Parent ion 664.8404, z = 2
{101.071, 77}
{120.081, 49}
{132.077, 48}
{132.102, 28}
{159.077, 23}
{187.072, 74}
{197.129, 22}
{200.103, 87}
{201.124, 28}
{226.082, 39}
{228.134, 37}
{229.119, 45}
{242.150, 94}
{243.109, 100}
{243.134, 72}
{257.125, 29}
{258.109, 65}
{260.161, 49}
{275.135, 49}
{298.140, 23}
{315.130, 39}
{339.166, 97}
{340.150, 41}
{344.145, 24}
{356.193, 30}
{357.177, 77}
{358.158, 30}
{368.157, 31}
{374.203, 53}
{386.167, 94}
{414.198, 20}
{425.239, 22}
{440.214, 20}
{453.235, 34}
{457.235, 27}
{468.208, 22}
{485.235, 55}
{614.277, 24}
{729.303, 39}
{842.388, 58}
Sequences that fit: {"ADAQVEDLLNQL": "confident"}
PTMs: none; Elemental formula: C56H93N15O22; Precursor error: +3.2 ppm; Matched intensity: 75%; Cleavages seen: 10 of 11; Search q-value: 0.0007; Stretches of unproven order: A1-D2
Peak assignments: 101.071 immonium Q | 132.102 y1+ | 159.077 a2+ | 187.072 b2+ | 200.103 int AQ | 201.124 int VE-CO | 228.134 int QV | 229.119 int VE | 242.150 y2-H2O+ | 243.109 int NQ | 243.134 y2-NH3+ | 258.109 b3+ | 260.161 y2+ | 315.130 int DAQ | 340.150 int EDL-H2O | 344.145 int VED | 356.193 y3-H2O+ | 357.177 y3-NH3+ | 358.158 int EDL | 368.157 b4-H2O+ | 374.203 y3+ | 386.167 b4+ | 414.198 int DAQV | 468.208 b5-NH3+ | 485.235 b5+ | 614.277 b6+ | 729.303 b7+ | 842.388 b8+

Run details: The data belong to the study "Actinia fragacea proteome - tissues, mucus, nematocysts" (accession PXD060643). Sample: Actinia fragacea. Conditions of this sample: extract: SDT buffer protein extract, trypsin digest. The proteins were cleaved with trypsin. Run on Q Exactive HF, fragmented with HCD.